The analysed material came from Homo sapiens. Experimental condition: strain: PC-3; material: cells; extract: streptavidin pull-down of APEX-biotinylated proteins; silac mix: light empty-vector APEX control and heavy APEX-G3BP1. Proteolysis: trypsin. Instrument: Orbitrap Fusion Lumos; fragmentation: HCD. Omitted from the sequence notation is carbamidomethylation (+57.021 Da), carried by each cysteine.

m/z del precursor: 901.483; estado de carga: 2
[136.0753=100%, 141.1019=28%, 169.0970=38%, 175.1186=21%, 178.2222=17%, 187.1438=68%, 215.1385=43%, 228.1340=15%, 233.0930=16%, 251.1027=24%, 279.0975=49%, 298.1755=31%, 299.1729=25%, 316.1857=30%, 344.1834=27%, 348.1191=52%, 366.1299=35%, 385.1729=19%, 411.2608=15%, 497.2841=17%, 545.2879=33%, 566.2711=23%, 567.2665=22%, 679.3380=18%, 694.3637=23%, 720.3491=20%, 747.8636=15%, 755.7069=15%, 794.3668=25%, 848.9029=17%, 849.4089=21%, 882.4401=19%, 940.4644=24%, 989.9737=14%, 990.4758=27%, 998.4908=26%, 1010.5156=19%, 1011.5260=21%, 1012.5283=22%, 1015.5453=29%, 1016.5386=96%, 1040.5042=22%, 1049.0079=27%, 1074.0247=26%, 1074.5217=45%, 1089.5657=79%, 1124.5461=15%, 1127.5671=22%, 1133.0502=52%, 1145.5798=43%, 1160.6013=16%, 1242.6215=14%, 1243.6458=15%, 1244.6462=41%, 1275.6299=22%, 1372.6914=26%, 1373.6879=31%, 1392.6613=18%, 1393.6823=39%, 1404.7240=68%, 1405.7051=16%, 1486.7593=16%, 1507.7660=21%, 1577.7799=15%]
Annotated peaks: 228.13 (b3), 299.17 (b4), 545.29 (y10²⁺), 1089.57 (y10), 1160.60 (y11), 1404.72 (y13), 1486.76 (y14-NH3)
Proposed sequence: LGGAVPFAPPEVSPEQAK(+8)
Est. probability: 70%